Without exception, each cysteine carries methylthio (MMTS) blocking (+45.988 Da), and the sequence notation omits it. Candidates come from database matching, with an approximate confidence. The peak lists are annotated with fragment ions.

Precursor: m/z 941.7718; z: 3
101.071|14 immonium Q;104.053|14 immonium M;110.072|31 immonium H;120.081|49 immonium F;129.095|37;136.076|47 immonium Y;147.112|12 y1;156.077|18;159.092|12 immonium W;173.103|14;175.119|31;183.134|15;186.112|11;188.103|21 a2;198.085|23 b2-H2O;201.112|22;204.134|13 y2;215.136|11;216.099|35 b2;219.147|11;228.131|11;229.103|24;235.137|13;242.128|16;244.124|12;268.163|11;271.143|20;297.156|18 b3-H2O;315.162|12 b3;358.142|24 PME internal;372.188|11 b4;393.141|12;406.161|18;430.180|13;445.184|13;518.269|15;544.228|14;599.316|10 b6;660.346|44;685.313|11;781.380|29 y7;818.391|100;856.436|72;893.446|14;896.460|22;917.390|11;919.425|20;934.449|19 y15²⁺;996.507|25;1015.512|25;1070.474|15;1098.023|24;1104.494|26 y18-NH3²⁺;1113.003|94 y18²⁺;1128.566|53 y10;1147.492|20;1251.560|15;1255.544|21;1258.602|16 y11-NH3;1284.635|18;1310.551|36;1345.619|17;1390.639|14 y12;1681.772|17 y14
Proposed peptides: {"NTVGNIPMEWYQDFPHIGYDLEGK": "90%"}
Modifications: none; Calculated monoisotopic mass: 2822.3010 Da; Precursor mass error: -2.6 ppm; Matched intensity: 41%; Bonds covered: 11 of 23; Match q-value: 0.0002; Protein match: Ribosome biogenesis protein BOP1 (BOP1, A0A8V0XXH1); Location: 214-237; Protein's organism: Gallus gallus; Observed mass: 2822.294 Da

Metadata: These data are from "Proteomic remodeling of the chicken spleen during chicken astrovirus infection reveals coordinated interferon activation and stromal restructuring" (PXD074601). This sample is of Gallus gallus origin. The proteins underwent trypsin digestion. Instrument: Q Exactive.